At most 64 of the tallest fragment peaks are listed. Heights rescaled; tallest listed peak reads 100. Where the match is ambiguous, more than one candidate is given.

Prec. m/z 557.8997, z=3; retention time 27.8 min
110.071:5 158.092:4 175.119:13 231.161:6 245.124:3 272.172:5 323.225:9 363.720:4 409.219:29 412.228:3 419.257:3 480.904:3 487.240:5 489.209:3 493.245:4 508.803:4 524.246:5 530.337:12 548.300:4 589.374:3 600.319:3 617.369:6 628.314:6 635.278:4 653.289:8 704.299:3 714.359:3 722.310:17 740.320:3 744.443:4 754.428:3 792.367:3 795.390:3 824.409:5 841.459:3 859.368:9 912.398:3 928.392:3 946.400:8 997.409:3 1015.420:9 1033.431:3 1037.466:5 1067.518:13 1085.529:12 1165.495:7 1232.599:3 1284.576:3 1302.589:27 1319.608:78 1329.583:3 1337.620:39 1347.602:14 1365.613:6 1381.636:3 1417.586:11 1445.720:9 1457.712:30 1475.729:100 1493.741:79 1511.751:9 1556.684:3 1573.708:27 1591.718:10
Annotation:
* 175.119 = y1
* 409.219 = y3
* 524.246 = y4
* 653.289 = y5
* 231.161 = b1²⁺
* 628.314 = b2
* 158.092 = y1-NH3
* 245.124 = y2-NH3
* 635.278 = y5-H2O
* 722.310 = y6-H3PO4
* 859.368 = y7-H3PO4
* 946.400 = y8-H3PO4
* 530.337 = b2-H3PO4
* 617.369 = b3-H3PO4
* 754.428 = b4-H3PO4
* 1165.495 = b7-H3PO4
* 600.319 = a2
* 110.071 = imm. H
Best candidate: (tmtpro)-RS(ph)SHS(ph)EDFSR
Chance of being right: 98%
Molecular formula: C56[13C]7H101N19[15N]2O28P2
Intensity explained: 20%
Cleavages seen: 6 of 9
Protein match: RAS protein activator like 2 (Rasal2, E9PW37)
Neutral mass: 1670.677 Da
Order taken from the database: S3-S5, F8-S9

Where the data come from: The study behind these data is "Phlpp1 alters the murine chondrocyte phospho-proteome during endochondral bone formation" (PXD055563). Species of origin: Mus musculus. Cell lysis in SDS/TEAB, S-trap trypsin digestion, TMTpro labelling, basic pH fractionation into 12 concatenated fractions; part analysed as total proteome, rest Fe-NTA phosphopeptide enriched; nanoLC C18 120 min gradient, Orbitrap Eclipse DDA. Sample conditions: material: chondrocytes; extract: phosphopeptide enriched (Fe-NTA); fraction: 12. The protease used was trypsin.